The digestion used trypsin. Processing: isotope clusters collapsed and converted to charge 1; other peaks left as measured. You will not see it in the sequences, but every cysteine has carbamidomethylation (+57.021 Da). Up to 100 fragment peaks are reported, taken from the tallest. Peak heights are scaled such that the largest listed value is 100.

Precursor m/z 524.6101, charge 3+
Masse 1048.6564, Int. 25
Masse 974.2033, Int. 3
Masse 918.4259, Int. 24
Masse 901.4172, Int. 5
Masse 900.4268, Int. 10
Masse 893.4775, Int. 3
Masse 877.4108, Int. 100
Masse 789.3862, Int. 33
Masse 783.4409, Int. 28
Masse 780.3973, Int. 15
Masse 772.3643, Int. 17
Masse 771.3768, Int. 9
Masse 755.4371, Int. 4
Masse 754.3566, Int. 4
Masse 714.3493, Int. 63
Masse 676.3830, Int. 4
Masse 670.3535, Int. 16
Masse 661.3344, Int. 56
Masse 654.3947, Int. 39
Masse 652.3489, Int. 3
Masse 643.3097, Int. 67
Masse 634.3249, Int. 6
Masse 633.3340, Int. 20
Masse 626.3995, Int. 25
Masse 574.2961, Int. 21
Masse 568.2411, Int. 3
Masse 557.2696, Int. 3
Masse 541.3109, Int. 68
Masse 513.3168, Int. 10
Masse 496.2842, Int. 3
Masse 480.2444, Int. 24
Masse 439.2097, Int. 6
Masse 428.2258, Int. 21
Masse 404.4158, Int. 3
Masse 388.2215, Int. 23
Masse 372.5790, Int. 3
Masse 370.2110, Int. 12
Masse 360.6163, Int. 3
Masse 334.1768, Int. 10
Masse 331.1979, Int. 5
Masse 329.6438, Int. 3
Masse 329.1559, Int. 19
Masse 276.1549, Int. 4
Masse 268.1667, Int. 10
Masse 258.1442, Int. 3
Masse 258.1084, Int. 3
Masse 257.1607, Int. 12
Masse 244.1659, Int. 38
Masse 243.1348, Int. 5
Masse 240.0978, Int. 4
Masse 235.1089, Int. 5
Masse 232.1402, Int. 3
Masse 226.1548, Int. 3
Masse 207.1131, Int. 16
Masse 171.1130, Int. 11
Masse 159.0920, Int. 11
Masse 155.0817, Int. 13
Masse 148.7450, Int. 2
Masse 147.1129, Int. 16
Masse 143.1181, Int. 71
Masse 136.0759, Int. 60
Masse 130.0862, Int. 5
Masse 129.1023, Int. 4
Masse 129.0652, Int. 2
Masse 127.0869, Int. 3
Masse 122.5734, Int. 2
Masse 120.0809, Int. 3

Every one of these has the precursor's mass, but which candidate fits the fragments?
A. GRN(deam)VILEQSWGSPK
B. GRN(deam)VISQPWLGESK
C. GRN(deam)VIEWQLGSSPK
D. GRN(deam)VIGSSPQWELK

A fits best. b and y ion matches: 13 for A, 4 for B, 7 for C and 4 for D.

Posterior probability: 0.98
Peak identities: 129.10 is y1-H2O; 130.09 is y1-NH3; 147.11 is y1; 159.09 is imm W; 226.15 is y2-H2O; 240.10 is internal EQ-H2O; 243.13 is internal LE; 244.17 is y2; 258.11 is internal EQ; 329.16 is b3; 331.20 is y3; 370.21 is y4-H2O; 388.22 is y4; 428.23 is b4; 513.32 is a5; 541.31 is b5; 557.27 is y5-NH3; 574.30 is y5; 626.40 is a6; 643.31 is y6-H2O; 654.39 is b6; 661.33 is y6; 755.44 is a7; 771.38 is y7-H2O; 772.36 is y7-NH3; 783.44 is b7; 789.39 is y7; 893.48 is b8-H2O; 900.43 is y8-H2O; 901.42 is y8-NH3; 918.43 is y8